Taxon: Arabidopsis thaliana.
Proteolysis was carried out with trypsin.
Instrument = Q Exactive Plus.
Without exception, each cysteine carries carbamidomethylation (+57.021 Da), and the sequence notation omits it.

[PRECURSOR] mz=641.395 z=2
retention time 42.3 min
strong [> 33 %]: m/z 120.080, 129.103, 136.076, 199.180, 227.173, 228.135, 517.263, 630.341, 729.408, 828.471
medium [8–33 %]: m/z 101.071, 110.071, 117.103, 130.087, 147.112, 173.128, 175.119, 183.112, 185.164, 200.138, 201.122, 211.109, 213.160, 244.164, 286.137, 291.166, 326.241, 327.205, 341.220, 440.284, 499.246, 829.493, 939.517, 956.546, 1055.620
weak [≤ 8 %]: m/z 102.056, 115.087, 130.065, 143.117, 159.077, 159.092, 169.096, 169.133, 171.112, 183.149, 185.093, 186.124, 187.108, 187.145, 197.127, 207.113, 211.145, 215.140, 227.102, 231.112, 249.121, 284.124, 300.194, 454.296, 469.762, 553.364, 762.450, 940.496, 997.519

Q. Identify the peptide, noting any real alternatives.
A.
* LIVQVVLPEGSK [99%]

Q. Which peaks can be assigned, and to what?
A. 147.112 y1; 291.166 y3; 517.263 y5; 630.341 y6; 729.408 y7; 828.471 y8; 956.546 y9; 1055.620 y10; 227.173 b2; 326.241 b3; 454.296 b4; 553.364 b5; 129.103 y1-H2O; 130.087 y1-NH3; 499.246 y5-H2O; 939.517 y9-NH3; 469.762 y9-H2O 2+; 199.180 a2; 183.149 internal LP-CO; 185.164 internal IV-CO; 200.138 internal VQ-CO; 211.145 internal LP; 213.160 internal IV; 227.102 internal PE; 228.135 internal VQ; 284.124 internal PEG; 440.284 internal IVQV; 101.071 Q immonium; 102.056 E immonium

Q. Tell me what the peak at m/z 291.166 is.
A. At m/z 291.166: y3, corresponding to the last 3 residues (GSK), charge 1+.

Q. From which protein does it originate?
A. Dolichyl-diphosphooligosaccharide--protein glycosyltransferase subunit 1A (OST1A, Q9SFX3), residues 367 to 378 (not unique: other genes encoding it, 2).

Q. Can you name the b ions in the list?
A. b2, b3, b4 and b5.